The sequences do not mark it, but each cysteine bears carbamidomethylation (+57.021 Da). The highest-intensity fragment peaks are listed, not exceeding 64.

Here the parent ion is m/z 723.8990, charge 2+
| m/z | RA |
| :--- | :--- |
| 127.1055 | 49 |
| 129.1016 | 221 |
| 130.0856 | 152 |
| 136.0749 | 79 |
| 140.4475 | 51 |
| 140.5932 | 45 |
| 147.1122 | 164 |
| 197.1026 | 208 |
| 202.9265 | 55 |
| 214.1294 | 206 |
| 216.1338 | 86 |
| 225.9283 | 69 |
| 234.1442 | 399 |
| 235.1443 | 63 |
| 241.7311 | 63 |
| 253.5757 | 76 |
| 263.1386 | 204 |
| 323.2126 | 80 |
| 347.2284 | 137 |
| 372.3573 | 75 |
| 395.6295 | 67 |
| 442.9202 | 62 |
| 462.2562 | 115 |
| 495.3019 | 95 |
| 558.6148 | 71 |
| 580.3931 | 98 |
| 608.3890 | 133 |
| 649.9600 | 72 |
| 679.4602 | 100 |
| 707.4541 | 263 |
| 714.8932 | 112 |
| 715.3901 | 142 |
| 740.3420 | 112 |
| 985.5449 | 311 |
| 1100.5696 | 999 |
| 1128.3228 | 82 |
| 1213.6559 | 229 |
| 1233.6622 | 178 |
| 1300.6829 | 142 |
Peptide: GRPALIVYDDLSK [secure, 99%]
PTMs: none | Formula: C65H107N17O20 | Precursor mass error: -3.0 ppm | Intensity explained: 84% | Cleavages seen: 8 of 12 | Taxon: Flavobacterium johnsoniae | Order not shown by the fragments: G1-R2, P3-L5, Y8-D9
Assignments:
129.1016  y1-H2O
130.0856  y1-NH3
136.0749  Y immonium
147.1122  y1
197.1026  b2-NH3
214.1294  b2
216.1338  y2-H2O
234.1442  y2
235.1443  internal VY-CO
263.1386  internal VY
347.2284  y3
462.2562  y4
495.3019  b5
580.3931  a6
608.3890  b6
679.4602  a7
707.4541  b7
714.8932  parent-H2O²⁺
715.3901  parent-NH3²⁺
740.3420  y6
985.5449  b9
1100.5696  b10
1213.6559  b11
1233.6622  y11
1300.6829  b12

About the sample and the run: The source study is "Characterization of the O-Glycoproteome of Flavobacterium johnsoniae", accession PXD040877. Sample source (organism): Flavobacterium johnsoniae UW101. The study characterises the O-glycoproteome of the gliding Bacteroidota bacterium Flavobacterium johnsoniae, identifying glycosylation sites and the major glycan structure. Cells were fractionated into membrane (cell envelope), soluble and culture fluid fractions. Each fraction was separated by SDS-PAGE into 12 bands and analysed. Recorded for this sample: strain: UW101; extract: SDS-PAGE gel bands, trypsin digest. Proteins were proteolysed with trypsin. MS instrument: Orbitrap Fusion Lumos.